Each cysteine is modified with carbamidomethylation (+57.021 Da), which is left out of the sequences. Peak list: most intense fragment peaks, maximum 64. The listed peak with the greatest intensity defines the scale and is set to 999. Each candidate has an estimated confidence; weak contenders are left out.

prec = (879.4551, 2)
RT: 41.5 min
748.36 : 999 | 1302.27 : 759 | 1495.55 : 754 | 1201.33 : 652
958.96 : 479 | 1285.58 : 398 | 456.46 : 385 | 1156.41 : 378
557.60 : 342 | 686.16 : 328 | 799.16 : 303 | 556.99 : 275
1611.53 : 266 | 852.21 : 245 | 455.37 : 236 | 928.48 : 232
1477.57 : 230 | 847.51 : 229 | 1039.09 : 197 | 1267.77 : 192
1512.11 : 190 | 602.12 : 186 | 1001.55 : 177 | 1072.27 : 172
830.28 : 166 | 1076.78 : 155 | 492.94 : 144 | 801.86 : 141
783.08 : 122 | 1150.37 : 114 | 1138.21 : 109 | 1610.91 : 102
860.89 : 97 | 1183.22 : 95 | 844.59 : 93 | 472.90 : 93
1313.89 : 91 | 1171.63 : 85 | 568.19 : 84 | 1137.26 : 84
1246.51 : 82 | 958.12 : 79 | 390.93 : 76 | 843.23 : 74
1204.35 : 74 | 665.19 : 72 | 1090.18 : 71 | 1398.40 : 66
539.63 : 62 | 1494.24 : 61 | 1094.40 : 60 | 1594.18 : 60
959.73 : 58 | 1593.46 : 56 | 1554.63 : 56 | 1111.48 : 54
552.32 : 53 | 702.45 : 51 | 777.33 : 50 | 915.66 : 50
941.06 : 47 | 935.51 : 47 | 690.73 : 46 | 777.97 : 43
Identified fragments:
556.99: y5
686.16: y6
799.16: y7
928.48: y8
1156.41: y10
1285.58: y11
1398.40: y12
1495.55: y13
748.36: y13++
472.90: b4
602.12: b5
830.28: b7
958.96: b8
1072.27: b9
1201.33: b10
1302.27: b11
1611.53: b14
690.73: y12-H2O++
1477.57: y13-H2O
941.06: b8-H2O
1183.22: b10-H2O
1593.46: b14-H2O
Candidate sequences:
1. DM[Oxidation]PLEDIEIETPLVK: 99%
Theoretical neutral mass: 1756.8805 Da | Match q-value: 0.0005 | Species: Trichococcus patagoniensis | Precursor neutral mass: 1756.896 Da | Order taken from the database: D1-M2, D6-I7, P12-V14

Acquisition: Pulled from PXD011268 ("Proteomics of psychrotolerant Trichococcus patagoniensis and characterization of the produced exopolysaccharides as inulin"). This sample is of Trichococcus patagoniensis origin. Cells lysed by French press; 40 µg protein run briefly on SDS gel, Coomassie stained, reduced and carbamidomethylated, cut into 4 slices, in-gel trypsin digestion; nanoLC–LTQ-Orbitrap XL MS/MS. Proteins were cut into peptides with trypsin. Fragmentation by CID. The fragment scans are low resolution (about ±0.5 m/z).